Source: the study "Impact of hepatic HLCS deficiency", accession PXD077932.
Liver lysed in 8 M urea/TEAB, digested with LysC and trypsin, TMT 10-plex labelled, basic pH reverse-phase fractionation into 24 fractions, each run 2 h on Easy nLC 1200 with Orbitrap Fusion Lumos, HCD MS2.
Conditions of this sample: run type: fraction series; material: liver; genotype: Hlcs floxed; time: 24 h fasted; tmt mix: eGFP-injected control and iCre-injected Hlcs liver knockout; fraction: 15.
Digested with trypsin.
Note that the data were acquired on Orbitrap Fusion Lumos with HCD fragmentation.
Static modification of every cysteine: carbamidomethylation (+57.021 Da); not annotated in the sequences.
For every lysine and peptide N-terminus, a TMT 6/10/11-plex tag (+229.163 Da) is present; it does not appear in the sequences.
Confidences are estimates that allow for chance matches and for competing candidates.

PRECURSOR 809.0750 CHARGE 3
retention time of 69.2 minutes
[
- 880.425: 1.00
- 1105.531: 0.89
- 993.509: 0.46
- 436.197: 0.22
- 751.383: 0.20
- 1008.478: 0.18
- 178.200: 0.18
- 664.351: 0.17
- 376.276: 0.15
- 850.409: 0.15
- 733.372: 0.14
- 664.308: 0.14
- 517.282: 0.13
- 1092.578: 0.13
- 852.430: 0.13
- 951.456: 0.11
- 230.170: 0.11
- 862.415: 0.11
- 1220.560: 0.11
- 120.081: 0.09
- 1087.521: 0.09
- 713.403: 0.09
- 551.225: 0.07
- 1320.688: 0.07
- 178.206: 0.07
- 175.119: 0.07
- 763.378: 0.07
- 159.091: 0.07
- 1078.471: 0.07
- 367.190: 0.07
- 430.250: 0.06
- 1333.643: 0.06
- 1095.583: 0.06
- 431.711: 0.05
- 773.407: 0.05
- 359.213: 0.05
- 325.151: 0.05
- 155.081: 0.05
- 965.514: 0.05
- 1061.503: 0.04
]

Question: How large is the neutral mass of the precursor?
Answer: Using (m/z − 1.00728) × 3, the mass is 2424.203 Da.

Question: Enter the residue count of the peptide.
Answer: It has 20 residues.

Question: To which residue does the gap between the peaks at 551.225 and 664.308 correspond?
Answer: Measured gap 113.083 versus residue mass 113.084: a match to leucine or isoleucine (L/I).

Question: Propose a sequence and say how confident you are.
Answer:
1. EASFSELVLDPGTSVIDTCR (near certain)

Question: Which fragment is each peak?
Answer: 175.119 is y1, 436.197 is y3, 551.225 is y4, 664.308 is y5, 763.378 is y6, 850.409 is y7, 951.456 is y8, 1008.478 is y9, 1105.531 is y10, 1220.560 is y11, 1333.643 is y12, 773.407 is y14++, 359.213 is b1, 430.250 is b2, 517.282 is b3, 664.351 is b4, 751.383 is b5, 880.425 is b6, 993.509 is b7, 1092.578 is b8, 1320.688 is b10, 1087.521 is y10-H2O, 733.372 is b5-H2O, 862.415 is b6-H2O, 852.430 is a6, 965.514 is a7, 155.081 is internal PG, 120.081 is immonium F, 230.170 is tag ion